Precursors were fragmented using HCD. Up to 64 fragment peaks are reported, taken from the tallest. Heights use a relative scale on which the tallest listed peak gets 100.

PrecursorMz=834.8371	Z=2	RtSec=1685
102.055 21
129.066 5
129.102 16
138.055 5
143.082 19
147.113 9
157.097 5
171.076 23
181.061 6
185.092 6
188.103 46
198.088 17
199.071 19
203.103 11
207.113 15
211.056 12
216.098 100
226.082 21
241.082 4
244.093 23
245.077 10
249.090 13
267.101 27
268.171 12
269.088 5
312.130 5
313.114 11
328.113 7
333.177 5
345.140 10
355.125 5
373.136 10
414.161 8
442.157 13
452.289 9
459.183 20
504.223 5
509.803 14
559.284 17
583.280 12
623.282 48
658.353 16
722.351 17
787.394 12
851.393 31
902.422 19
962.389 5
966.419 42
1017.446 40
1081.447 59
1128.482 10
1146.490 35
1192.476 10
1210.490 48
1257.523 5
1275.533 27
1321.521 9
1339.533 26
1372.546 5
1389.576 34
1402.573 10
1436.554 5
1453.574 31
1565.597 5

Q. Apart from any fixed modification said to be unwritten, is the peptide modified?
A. Yes. What should be reported: oxidation on M13.

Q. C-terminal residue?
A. That is threonine (T).

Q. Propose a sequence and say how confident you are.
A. NTNEEDDEVREAM[+15.9949]T - high, 99%

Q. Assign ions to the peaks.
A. y1-H2O 102.055, a2 188.103, b2-H2O 198.088, b2-NH3 199.071, y2-CH4SO 203.103, b2 216.098, NE-H2O internal 226.082, NE internal 244.093, ED internal 245.077, y2-H2O 249.090, y2 267.101, b3-H2O 312.130, b3-NH3 313.114, TNE internal 345.140, NEE-H2O internal 355.125, NEE internal 373.136, b4-NH3 442.157, b4 459.183, REAM[+15.9949] internal 504.223, y5-CH4SO 559.284, y5 623.282, y6-CH4SO 658.353, y6 722.351, y7-CH4SO 787.394, y7 851.393, y8-CH4SO 902.422, y8 966.419, y9-CH4SO 1017.446, y9 1081.447, y10-CH4SO 1146.490, y10-H2O 1192.476, y10 1210.490, y11-CH4SO 1275.533, y11-H2O 1321.521, y11 1339.533, y12-CH4SO 1389.576, b12 1402.573, y12-NH3 1436.554, y12 1453.574

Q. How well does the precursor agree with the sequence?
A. Theoretical m/z = 834.8363, thus error = +0.9 ppm.

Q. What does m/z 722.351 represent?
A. Ion y6 is the peak at m/z 722.351: the last 6 residues (VREAMT), charge 1+.

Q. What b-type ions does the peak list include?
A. b2, b4 and b12.

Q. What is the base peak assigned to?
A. m/z: 216.098 | Ion: b2 | Description: the first 2 residues (NT), charge 1+